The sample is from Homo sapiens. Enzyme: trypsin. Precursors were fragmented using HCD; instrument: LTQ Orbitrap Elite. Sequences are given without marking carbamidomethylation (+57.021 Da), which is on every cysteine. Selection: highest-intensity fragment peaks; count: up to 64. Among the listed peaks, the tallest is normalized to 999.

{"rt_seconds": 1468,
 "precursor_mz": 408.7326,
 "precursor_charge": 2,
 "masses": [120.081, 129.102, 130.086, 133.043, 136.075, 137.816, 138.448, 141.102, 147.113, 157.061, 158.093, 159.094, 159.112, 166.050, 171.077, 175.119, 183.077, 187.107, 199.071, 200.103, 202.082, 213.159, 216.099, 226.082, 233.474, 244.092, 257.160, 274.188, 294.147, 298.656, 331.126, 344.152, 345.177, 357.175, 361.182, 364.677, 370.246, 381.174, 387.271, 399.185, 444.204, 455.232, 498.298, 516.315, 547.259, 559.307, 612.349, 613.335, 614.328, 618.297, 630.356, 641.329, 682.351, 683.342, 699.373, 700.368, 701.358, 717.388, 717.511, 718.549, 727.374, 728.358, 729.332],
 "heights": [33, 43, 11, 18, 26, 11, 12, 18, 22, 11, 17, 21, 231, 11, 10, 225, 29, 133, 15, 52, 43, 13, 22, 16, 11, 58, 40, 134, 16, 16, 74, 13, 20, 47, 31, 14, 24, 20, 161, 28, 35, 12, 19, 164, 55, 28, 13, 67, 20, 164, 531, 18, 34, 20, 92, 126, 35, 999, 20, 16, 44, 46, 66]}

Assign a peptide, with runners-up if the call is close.
VSNEIVR, probability 99%

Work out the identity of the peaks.
158.09 = y1-NH3+ | 159.11 = a2+ | 175.12 = y1+ | 187.11 = b2+ | 202.08 = int(SN) | 213.16 = int(IV) | 216.10 = int(NE-CO) | 226.08 = int(NE-H2O) | 244.09 = int(NE) | 257.16 = y2-NH3+ | 274.19 = y2+ | 331.13 = int(SNE) | 357.18 = int(NEI) | 370.25 = y3-NH3+ | 387.27 = y3+ | 498.30 = y4-H2O+ | 516.32 = y4+ | 612.35 = y5-H2O+ | 613.34 = y5-NH3+ | 630.36 = y5+ | 699.37 = y6-H2O+ | 700.37 = y6-NH3+ | 717.39 = y6+

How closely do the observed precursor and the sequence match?
The calculated value is m/z 408.7323, and the resulting error is +0.6 ppm.

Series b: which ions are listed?
b2.